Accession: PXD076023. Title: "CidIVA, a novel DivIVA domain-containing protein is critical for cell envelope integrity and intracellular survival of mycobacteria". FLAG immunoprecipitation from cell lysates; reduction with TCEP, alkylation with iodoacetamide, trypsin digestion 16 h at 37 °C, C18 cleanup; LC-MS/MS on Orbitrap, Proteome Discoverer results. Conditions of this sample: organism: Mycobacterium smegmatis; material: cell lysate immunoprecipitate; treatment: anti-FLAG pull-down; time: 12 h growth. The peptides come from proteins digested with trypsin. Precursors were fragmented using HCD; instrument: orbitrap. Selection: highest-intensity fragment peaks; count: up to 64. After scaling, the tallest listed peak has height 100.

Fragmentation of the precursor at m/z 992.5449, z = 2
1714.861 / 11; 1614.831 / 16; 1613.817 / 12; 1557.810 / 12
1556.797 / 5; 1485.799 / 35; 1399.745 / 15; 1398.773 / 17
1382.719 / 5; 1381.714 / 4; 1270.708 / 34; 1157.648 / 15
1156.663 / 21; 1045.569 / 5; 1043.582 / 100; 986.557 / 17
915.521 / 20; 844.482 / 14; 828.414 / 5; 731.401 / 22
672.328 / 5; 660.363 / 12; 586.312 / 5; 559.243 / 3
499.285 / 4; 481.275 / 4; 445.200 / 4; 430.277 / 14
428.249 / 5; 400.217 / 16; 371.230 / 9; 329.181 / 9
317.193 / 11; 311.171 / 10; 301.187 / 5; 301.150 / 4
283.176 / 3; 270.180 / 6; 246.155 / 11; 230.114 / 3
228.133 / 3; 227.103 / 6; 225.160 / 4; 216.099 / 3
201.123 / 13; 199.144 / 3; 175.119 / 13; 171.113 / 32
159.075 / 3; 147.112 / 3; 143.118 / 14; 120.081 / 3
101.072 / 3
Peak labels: y1+ +R (175.119); y2+ +A (246.155); y3+ +A (317.193); y4+ +L (430.277); y6+ +TE (660.363); y7+ +A (731.401); y8+ +L (844.482); y9+ +A (915.521); y10+ +A (986.557); y11+ +G (1043.582); y12+ +I (1156.663); y13+ +N (1270.708); y14+ +Q (1398.773); y15+ +S (1485.799); b2+ +AV (171.113); b3+ +V (270.180); b4+ +T (371.230); b5+ +G (428.249); b6+ +A (499.285); b7+ +S (586.312); b9+ +QN (828.414); b6-H2O+ (481.275); a2+ (143.118); int TG (159.075); int VV (199.144); int VT (201.123); int SQ (216.099); int NI (228.133); int TGA (230.114); int VTGA (329.181); imm Q (101.072)
Candidate sequences:
1) AVVTGASQNIGAALATELAAR, probability 0.99
Mods: none | Formula: C84H146N26O29 | Precursor error: +0.2 ppm | Bonds covered: 18 of 20 | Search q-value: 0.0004